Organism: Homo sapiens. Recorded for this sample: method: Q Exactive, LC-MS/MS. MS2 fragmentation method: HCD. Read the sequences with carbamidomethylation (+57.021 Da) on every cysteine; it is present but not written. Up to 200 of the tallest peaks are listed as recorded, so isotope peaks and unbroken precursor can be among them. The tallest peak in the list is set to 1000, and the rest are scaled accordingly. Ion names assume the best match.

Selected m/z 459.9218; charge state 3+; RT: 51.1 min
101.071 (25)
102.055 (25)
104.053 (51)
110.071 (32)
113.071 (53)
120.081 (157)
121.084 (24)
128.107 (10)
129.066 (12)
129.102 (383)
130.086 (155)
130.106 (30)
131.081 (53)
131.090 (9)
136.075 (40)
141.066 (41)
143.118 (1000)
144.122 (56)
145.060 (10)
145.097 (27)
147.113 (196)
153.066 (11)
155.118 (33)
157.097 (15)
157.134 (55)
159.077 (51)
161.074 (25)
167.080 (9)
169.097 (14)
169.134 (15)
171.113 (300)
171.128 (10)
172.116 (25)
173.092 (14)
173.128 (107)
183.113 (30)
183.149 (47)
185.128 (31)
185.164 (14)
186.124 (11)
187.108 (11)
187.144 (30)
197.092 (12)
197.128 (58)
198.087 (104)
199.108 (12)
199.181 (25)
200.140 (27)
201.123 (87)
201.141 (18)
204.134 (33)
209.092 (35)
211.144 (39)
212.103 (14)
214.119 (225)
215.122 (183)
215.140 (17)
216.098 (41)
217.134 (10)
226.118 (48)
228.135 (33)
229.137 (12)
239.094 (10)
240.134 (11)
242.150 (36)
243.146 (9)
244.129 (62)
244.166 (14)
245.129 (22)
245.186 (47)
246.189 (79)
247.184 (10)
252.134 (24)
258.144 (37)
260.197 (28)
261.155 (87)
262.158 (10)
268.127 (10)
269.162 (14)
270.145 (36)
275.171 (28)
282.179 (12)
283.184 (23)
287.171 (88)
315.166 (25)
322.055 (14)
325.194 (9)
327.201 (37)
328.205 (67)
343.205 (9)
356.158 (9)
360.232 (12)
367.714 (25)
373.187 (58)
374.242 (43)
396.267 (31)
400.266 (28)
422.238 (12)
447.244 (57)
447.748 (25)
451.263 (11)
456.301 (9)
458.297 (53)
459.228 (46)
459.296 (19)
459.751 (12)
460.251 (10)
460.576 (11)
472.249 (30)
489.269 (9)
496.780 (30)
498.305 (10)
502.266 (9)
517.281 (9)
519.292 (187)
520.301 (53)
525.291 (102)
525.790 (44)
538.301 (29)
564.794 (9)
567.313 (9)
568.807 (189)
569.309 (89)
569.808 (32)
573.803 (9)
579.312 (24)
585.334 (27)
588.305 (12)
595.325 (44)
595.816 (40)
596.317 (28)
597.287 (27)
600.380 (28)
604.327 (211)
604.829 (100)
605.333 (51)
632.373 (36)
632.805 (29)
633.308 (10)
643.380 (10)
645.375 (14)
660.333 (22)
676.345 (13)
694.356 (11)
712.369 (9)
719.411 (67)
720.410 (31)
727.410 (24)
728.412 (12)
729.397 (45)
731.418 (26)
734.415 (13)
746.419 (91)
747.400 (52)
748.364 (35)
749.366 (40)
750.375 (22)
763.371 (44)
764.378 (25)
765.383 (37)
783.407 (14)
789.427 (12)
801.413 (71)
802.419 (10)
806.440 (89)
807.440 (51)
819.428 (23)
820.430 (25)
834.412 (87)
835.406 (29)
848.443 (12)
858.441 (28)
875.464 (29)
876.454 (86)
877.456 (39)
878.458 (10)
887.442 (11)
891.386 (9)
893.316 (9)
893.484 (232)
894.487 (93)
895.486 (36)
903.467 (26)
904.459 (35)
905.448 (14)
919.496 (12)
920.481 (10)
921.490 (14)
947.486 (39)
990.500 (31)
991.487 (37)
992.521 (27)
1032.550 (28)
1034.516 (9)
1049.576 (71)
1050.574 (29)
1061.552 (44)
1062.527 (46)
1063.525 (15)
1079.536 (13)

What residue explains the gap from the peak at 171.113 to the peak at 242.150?
The distance between the peaks is 71.037, which fits the residue mass of alanine (A), 71.037.

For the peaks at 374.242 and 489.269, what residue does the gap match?
Between the peaks lies a gap of 115.027, matching aspartate (D), for which the residue mass is 115.027.

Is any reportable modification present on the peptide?
No modifications to list.

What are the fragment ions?
- 147.113: y1 +K
- 261.155: y2 +N
- 131.081: y2++
- 374.242: y3 +I
- 489.269: y4 +D
- 746.419: y6 +TR
- 893.484: y7 +F
- 447.244: y7++
- 496.780: y8++ +V
- 1049.576: y9 +G
- 525.291: y9++
- 568.807: y10++ +S
- 604.327: y11++ +A
- 171.113: b2 +GL
- 242.150: b3 +A
- 129.102: y1-H2O
- 130.086: y1-NH3
- 243.146: y2-H2O
- 244.129: y2-NH3
- 729.397: y6-NH3
- 876.454: y7-NH3
- 1032.550: y9-NH3
- 595.325: y11-H2O++
- 595.816: y11-NH3++
- 143.118: a2
- 141.066: int AS-H2O
- 145.060: int SG
- 157.097: int GV
- 157.134: int LA-CO
- 159.077: int AS
- 185.128: int LA
- 198.087: int ASG-H2O
- 200.140: int IN-CO
- 216.098: int ASG
- 228.135: int IN
- 315.166: int ASGV
- 120.081: imm F
- 121.084: imm F M+1
- 130.106: y1-H2O M+1
- 131.090: y1-NH3 M+1
- 144.122: a2 M+1
- 172.116: b2 M+1
- 229.137: int IN M+1
- 262.158: y2 M+1
- 447.748: y7++ M+1
- 525.790: y9++ M+1
- 569.309: y10++ M+1
- 569.808: y10++ M+2
- 596.317: y11-NH3++ M+1
- 604.829: y11++ M+1
- 605.333: y11++ M+2
- 877.456: y7-NH3 M+1
- 878.458: y7-NH3 M+2
- 894.487: y7 M+1
- 895.486: y7 M+2
- 1050.574: y9 M+1

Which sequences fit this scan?
GLASGVFTRDINK (confidence 99%)

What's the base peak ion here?
mz=143.118; ion=a2; description=the first 2 residues (GL), charge 1+, minus CO

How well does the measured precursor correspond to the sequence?
m/z (calc) = 459.9210; error = +1.7 ppm.

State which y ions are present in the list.
y1, y2, y3, y4, y6, y7, y8, y9, y10 and y11.

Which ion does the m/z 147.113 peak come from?
The signal at m/z 147.113 is annotated y1: the last residue (K), charge 1+.